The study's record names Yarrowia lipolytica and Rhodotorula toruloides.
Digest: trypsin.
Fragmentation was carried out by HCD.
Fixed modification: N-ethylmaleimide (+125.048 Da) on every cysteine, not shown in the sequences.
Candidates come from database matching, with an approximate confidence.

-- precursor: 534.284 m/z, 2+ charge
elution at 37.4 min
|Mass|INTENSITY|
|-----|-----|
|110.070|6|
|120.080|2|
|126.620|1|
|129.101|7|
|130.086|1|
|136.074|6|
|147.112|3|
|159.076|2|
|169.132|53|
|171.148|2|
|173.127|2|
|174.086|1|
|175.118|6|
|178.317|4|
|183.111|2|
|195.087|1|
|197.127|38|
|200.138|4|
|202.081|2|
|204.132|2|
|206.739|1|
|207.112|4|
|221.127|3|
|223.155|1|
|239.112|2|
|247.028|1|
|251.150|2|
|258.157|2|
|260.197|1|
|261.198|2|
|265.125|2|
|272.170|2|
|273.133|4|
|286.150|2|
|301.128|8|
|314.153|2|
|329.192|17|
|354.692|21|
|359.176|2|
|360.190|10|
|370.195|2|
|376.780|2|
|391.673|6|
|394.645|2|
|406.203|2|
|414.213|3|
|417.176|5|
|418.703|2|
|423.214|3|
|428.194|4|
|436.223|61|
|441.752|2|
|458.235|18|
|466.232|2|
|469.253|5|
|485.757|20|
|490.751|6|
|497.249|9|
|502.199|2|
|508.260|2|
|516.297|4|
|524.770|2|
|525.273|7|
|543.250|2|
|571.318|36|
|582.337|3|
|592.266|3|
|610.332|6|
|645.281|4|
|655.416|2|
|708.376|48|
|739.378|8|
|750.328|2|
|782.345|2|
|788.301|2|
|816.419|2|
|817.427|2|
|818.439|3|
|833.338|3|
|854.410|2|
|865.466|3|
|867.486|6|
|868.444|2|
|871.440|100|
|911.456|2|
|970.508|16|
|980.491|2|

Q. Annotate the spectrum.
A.
m/z 871.440: y7
m/z 436.223: y7^2+
m/z 169.132: a2
m/z 708.376: y6
m/z 197.127: b2
m/z 571.318: y5
m/z 354.692: y6^2+
m/z 485.757: y8^2+
m/z 458.235: y4
m/z 329.192: y3
m/z 970.508: y8
m/z 360.190: b3
m/z 497.249: b4
m/z 739.378: b6
m/z 301.128: int(YH)
m/z 525.273: precursor-H2O^2+
m/z 136.074: imm. Y
m/z 610.332: b5
m/z 110.070: imm. H
m/z 175.118: y1
m/z 469.253: a4
m/z 273.133: int(YH-CO)
m/z 582.337: a5
m/z 414.213: int(YHL)
m/z 251.150: int(HL)
m/z 370.195: b6^2+
m/z 854.410: y7-NH3
m/z 272.170: y2
m/z 223.155: int(HL-CO)

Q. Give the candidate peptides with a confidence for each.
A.
  PVYHLEGPR: 99%

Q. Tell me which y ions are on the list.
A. y1, y2, y3, y4, y5, y6, y7 and y8.

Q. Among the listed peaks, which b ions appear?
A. b2, b3, b4, b5 and b6.

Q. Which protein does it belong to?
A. NADPH--cytochrome P450 reductase (AAT19DRAFT_13286, A0A2T0AE44, Rhodotorula toruloides), residues 513 to 521 (other genes whose proteins hold it: 3).